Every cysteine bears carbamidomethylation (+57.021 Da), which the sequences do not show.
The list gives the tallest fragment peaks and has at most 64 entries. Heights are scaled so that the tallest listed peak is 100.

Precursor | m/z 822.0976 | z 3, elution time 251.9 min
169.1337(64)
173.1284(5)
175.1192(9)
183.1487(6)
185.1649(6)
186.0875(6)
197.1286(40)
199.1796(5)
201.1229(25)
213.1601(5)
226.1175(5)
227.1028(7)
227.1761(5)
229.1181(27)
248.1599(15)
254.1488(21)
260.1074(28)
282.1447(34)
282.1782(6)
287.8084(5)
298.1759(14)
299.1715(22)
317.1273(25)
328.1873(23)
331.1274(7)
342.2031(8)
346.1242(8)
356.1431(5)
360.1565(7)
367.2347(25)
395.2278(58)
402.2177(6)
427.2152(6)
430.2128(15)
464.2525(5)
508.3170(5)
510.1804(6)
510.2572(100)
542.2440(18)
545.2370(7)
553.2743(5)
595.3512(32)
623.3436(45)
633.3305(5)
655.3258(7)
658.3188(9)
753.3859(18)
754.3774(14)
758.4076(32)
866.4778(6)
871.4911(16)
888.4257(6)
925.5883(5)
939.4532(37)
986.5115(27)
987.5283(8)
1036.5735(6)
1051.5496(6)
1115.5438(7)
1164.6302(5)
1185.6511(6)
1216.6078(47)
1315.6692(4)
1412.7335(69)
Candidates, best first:
- [Gln->pyro-Glu]-QAVIDLMQGIPVTEDLYSIFTK	99%
Molecular formula: C113H178N24O35S; Share of listed intensity explained: 85%; Backbone bonds with an ion: 16 of 21; Protein match: Phosphatidylinositide phosphatase SAC2 (INPP5F, Q9Y2H2); Residues: 559-580; Observed mass: 2463.271 Da
Peak identities:
mz,ion
248.16,y2
508.32,y4
595.35,y5
298.18,y5^2+
758.41,y6
871.49,y7
986.51,y8
1115.54,y9
1216.61,y10
1315.67,y11
1412.73,y12
282.14,b3
395.23,b4
510.26,b5
623.34,b6
754.38,b7
939.45,b9
254.15,a3
367.23,a4
169.13,int PV-28
173.13,int VT-28
185.16,int VI-28
186.09,int QG
197.13,int PV
201.12,int VT
213.16,int VI
229.12,int ID
260.11,int MQ
299.17,int QGI
317.13,int MQG
328.19,int VID
342.20,int IDL
346.12,int TED
360.16,int DLM
427.22,int PVTE
430.21,int LMQG
542.24,int PVTED
655.33,int PVTEDL

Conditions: The sample was taken from Homo sapiens. Experimental condition: material: cell line; strain: JHOS4. The digesting enzyme was trypsin. Tandem mass spectra were obtained by HCD.